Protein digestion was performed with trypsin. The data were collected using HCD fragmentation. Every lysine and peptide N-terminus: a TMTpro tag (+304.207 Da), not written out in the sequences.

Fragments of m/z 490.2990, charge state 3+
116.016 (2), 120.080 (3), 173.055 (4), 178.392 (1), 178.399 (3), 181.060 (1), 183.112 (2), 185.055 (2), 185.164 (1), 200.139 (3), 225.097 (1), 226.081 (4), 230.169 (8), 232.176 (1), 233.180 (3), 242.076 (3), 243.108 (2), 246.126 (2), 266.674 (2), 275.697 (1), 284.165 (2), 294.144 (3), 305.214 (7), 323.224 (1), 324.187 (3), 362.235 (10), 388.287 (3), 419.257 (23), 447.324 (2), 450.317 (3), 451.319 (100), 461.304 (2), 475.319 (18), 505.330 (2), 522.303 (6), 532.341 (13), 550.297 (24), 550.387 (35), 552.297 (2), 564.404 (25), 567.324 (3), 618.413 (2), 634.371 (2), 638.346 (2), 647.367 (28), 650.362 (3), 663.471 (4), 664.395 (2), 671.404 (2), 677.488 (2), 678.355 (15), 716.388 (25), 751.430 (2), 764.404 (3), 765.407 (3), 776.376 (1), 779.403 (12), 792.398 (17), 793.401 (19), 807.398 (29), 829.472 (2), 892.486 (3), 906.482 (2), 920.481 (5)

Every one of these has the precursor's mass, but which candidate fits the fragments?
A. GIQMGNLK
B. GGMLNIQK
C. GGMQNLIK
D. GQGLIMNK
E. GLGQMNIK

Answer: C
Matched fragment ions of the b and y series: 4 for A, 4 for B, 8 for C, 2 for D and 5 for E.

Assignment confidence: firm
Fragment assignments:
- internal-QN, 243.108
- intact tag, 305.214
- b1, 362.235
- b2, 419.257
- y1, 451.319
- a3, 522.303
- b3, 550.297
- y2, 564.404
- a4, 650.362
- y3, 677.488
- b4, 678.355
- a5, 764.404
- b5, 792.398